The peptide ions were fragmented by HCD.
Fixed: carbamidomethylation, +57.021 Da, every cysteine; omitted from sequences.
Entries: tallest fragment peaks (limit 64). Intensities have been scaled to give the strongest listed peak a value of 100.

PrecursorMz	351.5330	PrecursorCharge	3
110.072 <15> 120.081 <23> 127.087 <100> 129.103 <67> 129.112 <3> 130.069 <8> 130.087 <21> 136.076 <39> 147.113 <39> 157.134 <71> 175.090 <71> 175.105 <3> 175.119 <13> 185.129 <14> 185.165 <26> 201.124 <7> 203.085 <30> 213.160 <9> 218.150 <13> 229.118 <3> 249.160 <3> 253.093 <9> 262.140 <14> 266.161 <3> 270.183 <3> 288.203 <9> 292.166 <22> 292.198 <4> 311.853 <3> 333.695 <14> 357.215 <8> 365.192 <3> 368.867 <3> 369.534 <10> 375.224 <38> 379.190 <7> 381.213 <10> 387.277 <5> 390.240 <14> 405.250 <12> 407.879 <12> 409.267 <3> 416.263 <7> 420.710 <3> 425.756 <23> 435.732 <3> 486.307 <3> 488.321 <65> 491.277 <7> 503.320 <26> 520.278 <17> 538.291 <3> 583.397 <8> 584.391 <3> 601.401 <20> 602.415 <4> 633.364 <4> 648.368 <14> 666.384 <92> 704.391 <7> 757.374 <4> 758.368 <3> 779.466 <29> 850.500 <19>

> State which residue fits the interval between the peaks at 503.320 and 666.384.
gap=163.064; residue=tyrosine (Y); residue mass=163.063

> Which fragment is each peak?
mz,ion
147.11,y1
375.22,y3
503.32,y4
666.38,y5
333.70,y5++
779.47,y6
390.24,y6++
850.50,y7
425.76,y7++
491.28,y8++
203.09,b2
129.10,y1-H2O
130.09,y1-NH3
357.22,y3-H2O
648.37,y5-H2O
175.09,a2
157.13,internal AI-CO
185.13,internal AI
201.12,internal DL-CO
229.12,internal DL
292.17,internal YK
405.25,internal IYK
520.28,internal IYKD
136.08,immonium Y

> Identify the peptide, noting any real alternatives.
1. AMAIYKDLK - 99%

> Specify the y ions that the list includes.
y1, y3, y4, y5, y6, y7 and y8.

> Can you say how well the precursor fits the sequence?
Calculated m/z 351.5318 implies an error of +3.4 ppm.

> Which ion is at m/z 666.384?
The ion y5 accounts for m/z 666.384: the last 5 residues (YKDLK), charge 1+.